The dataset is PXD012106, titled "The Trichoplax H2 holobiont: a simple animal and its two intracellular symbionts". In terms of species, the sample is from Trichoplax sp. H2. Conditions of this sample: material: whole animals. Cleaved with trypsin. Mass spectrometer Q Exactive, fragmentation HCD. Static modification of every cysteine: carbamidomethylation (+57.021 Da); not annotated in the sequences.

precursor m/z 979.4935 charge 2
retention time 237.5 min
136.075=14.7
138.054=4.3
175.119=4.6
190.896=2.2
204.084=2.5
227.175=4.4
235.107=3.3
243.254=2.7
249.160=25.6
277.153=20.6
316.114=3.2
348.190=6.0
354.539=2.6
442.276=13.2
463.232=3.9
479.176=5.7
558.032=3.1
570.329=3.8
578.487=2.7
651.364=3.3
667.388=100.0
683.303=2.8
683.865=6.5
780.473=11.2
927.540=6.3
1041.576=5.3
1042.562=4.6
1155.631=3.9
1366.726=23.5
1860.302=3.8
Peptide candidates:
- IYAEDPNNNFLPGAGPLR - very high, 99%
Formula: C88H132N24O27
Monoisotopic mass: 1956.9694 Da
Explained intensity: 86%
Protein: Methylcrotonoyl-CoA carboxylase subunit alpha, mitochondrial (TRIADDRAFT_18834, B3RIZ4)
Residues: 362-379
Neutral mass: 1956.972 Da
Identified fragments:
* 136.075 = imm Y
* 175.119 = y1
* 235.107 = internal YA
* 249.160 = a2
* 277.153 = b2
* 316.114 = internal AED
* 348.190 = b3
* 442.276 = y4
* 479.176 = internal YAED
* 570.329 = y6
* 667.388 = y7
* 683.865 = y13++
* 780.473 = y8
* 927.540 = y9
* 1041.576 = y10
* 1155.631 = y11
* 1366.726 = y13